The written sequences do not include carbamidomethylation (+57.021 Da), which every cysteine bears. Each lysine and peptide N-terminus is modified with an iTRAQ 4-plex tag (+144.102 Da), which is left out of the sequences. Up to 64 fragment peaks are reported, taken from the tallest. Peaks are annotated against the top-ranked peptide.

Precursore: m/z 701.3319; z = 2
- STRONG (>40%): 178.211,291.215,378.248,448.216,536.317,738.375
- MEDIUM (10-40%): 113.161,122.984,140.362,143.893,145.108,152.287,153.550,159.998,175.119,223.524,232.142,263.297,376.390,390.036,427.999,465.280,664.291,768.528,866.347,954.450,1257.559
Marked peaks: [(291.215, "y1 +K"), (378.248, "y2 +S"), (465.280, "y3 +S"), (536.317, "y4 +A"), (738.375, "y6 +SD"), (954.450, "y8 +SE"), (232.142, "b1 +S"), (448.216, "b3 +TD"), (664.291, "b5 +SE"), (866.347, "b7 +SD"), (145.108, "whole tag")]
Candidates:
1. STDSESDASSK [0.99]
Modified residues: only the fixed ones; Chemical formula: C49[13C]6H92N14[15N]2O26; Monoisotopic mass: 1400.6511 Da; Precursor error: -1.3 ppm; Explained intensity: 54%; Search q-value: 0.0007; Cleavage: one end was not made by the enzyme; Stretches of unproven order: T2-D3, S4-E5, S6-D7

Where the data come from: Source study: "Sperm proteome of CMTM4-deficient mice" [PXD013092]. This one is from Mus musculus. Experimental condition: material: sperm; itraq mix: Cmtm4 knockout and wild type. Proteins were digested with trypsin. Instrument used: Q Exactive.